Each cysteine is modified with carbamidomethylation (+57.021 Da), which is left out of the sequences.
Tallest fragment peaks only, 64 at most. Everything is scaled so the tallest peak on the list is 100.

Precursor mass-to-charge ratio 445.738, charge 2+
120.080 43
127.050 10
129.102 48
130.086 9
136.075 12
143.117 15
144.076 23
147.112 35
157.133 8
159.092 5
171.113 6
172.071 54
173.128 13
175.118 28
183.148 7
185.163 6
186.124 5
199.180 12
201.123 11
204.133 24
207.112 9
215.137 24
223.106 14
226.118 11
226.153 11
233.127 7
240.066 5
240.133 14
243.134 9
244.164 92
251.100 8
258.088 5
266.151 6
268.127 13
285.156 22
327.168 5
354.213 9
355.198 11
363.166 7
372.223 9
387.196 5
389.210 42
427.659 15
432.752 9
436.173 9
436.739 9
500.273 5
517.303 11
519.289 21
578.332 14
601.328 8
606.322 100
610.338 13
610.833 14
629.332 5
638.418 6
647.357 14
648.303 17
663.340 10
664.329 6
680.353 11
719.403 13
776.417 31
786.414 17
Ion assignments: 606.322: y5, 244.164: y2, 172.071: b2, 129.102: y1-18, 120.080: F immonium, 147.112: y1, 776.417: y7, 144.076: a2, 285.156: b3, 519.289: y4, 143.117: int(GL-28), 268.127: b3-17, 173.128: int(LS-28), 719.403: y6, 201.123: int(LS), 226.153: y2-18, 226.118: int(QP), 355.198: y3-17, 130.086: y1-17, 372.223: y3, 354.213: y3-18, 436.739: p-18^2, 363.166: int(SFQ), 171.113: int(GL)
Putative IDs:
1. NGLSFQPK (confidence 99%)
Modified residues: none
Molecular formula: C40H63N11O12
Matched intensity: 58%
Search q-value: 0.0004
Protein match: Elongator complex protein 3 (elpc-3, Q23651)
Taxon: Caenorhabditis elegans

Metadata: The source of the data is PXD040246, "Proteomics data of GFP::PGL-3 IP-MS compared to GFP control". Organism(s): Caenorhabditis elegans. Conditions of this sample: material: embryos; treatment: heat stress (26 °C); extract: GFP-Trap immunoprecipitation. The protease used was trypsin. Acquired on Orbitrap Exploris 480 with HCD.